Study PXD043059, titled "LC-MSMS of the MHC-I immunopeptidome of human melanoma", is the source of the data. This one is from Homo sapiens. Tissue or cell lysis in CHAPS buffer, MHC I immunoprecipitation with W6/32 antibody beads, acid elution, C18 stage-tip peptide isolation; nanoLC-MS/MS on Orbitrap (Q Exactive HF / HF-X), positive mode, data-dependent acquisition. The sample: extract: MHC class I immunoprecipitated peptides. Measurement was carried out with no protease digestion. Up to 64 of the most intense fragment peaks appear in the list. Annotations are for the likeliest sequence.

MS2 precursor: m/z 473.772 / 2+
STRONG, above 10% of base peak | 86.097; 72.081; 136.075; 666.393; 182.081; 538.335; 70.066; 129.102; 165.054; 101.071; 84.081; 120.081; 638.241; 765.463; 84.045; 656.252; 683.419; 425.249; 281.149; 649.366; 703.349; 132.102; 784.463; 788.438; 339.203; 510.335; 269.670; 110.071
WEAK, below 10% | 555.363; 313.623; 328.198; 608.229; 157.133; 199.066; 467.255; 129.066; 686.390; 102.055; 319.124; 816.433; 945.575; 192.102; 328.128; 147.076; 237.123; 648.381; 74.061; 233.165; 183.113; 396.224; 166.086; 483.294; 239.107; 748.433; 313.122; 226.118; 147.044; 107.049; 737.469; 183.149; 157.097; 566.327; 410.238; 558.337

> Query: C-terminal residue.
The residue is tyrosine (Y).

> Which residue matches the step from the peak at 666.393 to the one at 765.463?
The interval measures 99.070 and matches valine (V), residue mass 99.068.

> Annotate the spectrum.
182.081: y1; 281.149: y2; 328.198: b4; 425.249: b5; 538.335: b6; 269.670: b6 2+; 666.393: b7; 765.463: b8; 183.113: b2-NH3; 648.381: b7-H2O; 649.366: b7-NH3; 748.433: b8-NH3; 510.335: a6; 737.469: a8; 129.066: int. AG; 226.118: int. AGP; 339.203: int. PLQ; 396.224: int. GPLQ; 70.066: immonium P; 72.081: immonium V; 84.045: immonium Q-NH3; 84.081: immonium K-NH3; 86.097: immonium L/I; 101.071: immonium Q; 136.075: immonium Y

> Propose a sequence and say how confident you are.
KAAGPLQVY
How sure: very high
Other possibilities: none close